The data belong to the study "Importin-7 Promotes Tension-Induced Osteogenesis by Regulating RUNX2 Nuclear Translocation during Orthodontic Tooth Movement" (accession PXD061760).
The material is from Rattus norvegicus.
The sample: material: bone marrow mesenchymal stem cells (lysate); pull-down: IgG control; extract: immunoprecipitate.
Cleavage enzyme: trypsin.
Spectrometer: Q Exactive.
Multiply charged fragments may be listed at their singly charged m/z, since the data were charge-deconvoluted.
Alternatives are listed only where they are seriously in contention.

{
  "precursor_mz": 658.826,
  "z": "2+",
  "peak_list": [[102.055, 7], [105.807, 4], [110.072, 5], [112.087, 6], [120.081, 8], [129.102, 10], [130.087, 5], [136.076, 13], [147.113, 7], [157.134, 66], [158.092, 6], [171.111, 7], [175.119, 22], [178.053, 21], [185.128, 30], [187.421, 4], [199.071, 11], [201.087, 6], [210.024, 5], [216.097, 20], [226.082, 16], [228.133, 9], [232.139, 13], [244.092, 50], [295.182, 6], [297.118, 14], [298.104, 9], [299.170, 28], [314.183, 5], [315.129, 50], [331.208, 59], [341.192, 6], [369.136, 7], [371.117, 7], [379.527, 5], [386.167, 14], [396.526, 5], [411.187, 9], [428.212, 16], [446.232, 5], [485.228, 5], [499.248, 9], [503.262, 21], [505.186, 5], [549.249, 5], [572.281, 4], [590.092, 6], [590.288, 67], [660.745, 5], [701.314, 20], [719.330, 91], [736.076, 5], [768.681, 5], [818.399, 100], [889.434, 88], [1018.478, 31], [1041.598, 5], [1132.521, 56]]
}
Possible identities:
- AINEAVESGDVGR	very high
PTMs: none
Molecular formula: C53H89N17O22
Calculated mass: 1315.6368 Da
Share of listed intensity explained: 83%
Taxon: Rattus norvegicus
Neutral mass: 1315.637 Da
Order not fixed by the main ion series: A1-I2
Assignments: 102.055 = immonium E; 112.087 = immonium R-NH3; 157.134 = a2; 158.092 = y1-NH3; 171.111 = int AV; 175.119 = y1; 185.128 = b2; 201.087 = int EA; 216.097 = int NE-CO; 226.082 = int NE-H2O; 228.133 = int IN; 232.139 = y2; 244.092 = int NE; 297.118 = int NEA-H2O; 299.170 = b3; 314.183 = y3-NH3; 315.129 = int NEA; 331.208 = y3; 411.187 = b4-NH3; 428.212 = b4; 446.232 = y4; 499.248 = b5; 503.262 = y5; 572.281 = y6-H2O; 590.288 = y6; 701.314 = y7-H2O; 719.330 = y7; 818.399 = y8; 889.434 = y9; 1018.478 = y10; 1132.521 = y11